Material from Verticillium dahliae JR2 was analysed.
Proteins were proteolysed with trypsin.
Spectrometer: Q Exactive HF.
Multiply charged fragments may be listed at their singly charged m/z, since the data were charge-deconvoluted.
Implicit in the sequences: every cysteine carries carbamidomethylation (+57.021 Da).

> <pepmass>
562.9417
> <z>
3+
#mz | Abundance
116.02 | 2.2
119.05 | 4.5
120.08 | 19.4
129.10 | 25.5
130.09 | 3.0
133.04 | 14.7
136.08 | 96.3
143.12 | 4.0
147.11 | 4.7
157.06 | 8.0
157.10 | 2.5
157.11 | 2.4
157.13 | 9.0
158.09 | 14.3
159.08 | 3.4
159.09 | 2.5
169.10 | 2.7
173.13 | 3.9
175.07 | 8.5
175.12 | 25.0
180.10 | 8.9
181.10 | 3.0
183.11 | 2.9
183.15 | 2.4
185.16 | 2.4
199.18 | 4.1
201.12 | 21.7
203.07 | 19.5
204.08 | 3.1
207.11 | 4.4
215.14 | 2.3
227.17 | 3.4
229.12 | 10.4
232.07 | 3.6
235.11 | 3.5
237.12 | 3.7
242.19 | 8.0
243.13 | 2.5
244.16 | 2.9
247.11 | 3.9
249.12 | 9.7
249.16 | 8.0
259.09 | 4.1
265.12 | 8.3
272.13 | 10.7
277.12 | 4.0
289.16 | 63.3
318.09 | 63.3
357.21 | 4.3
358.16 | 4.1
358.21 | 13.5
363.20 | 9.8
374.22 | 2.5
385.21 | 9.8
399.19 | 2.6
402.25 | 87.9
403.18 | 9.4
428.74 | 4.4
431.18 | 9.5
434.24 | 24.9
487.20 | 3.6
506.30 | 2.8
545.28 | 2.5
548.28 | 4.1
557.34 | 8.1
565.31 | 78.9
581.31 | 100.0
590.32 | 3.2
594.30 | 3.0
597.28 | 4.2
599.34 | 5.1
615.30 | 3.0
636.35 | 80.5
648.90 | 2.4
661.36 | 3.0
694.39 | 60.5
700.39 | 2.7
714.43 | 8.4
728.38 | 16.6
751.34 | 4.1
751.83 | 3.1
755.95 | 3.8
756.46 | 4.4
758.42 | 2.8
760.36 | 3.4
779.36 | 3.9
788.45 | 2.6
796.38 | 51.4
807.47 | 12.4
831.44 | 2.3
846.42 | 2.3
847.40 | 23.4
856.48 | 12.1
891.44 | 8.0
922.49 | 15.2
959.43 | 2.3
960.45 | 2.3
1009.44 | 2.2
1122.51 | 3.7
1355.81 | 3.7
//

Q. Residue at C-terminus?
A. R (arginine).

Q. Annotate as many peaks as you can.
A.
133.04	C(cam) immonium
136.08	Y immonium
157.11	y_1-18
158.09	y_1-17
175.12	y_1
201.12	internal DL-28
204.08	internal CA-28
207.11	internal AY-28
215.14	internal LE-28
229.12	internal DL
232.07	internal CA
235.11	internal AY
242.19	b_2
243.13	internal LE
259.09	internal EE
272.13	y_3-17
289.16	y_3
357.21	b_3
358.16	internal DLE
385.21	y_4-17
402.25	y_4
548.28	y_5-17
565.31	y_5
599.34	b_5
636.35	y_6
700.39	a_6
728.38	b_6
779.36	y_7-17
796.38	y_7
891.44	b_7
959.43	y_8
1122.51	b_9

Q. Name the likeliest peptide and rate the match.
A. {"LKDLEEYCAYLGGR": "99%"}